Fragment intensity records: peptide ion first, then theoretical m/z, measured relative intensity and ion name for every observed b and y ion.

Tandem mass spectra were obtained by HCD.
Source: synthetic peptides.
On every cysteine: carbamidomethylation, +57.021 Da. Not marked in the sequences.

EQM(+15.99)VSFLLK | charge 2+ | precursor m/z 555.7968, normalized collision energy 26
147.113 25 y1
258.108 11 b2
260.197 24 y2
373.281 15 y3
405.144 3 b3
427.246 24 y7++
491.276 4 y8++
504.212 1 b4
520.349 19 y4
591.244 1 b5
607.381 100 y5
706.450 43 y6
738.313 1 b6
851.397 1 b7
853.485 38 y7
981.544 1 y8

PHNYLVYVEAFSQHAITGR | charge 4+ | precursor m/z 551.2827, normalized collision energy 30
232.140 9 y2
333.188 21 y3
435.233 25 y8++
444.224 8 b7++
446.272 15 y4
493.584 6 y13+++
508.767 49 y9++
512.225 33 b4
517.309 24 y5
544.286 71 y10++
608.807 100 y11++
654.368 23 y6
658.341 71 y12++
724.378 65 b6
739.873 40 y13++
789.407 10 y14++
869.459 16 y8
887.441 30 b7

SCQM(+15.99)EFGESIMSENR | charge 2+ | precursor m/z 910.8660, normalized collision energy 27
175.119 12 y1
248.070 12 b2
289.162 13 y2
376.129 27 b3
418.204 10 y3
505.237 49 y4
523.164 13 b4
636.277 62 y5
652.207 13 b5
749.361 22 y6
787.335 13 y13++
799.275 7 b6
836.393 47 y7
965.436 11 y8
985.339 24 b8
1022.457 100 y9
1169.526 51 y10
1298.568 25 y11
1445.604 13 y12

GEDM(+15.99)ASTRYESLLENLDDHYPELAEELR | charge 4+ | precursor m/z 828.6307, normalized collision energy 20
175.119 13 y1
187.071 27 b2
449.134 14 b4
478.756 11 y8++
520.171 10 b5
546.288 23 y4
578.732 34 b10++
617.325 25 y5
622.248 24 b11++
678.790 28 b12++
686.331 12 y11++
730.409 29 y6
735.332 47 b13++
743.844 26 y12++
762.369 29 y19+++
799.854 16 b14++
800.386 36 y13++
857.408 64 y14++
859.452 13 y7
913.417 41 b16++
921.929 100 y15++
931.451 20 y23+++
955.130 16 y24+++
956.505 65 y8
978.471 85 y16++
1035.013 15 y17++
1078.529 27 y18++
1119.568 11 y9
1143.050 12 y19++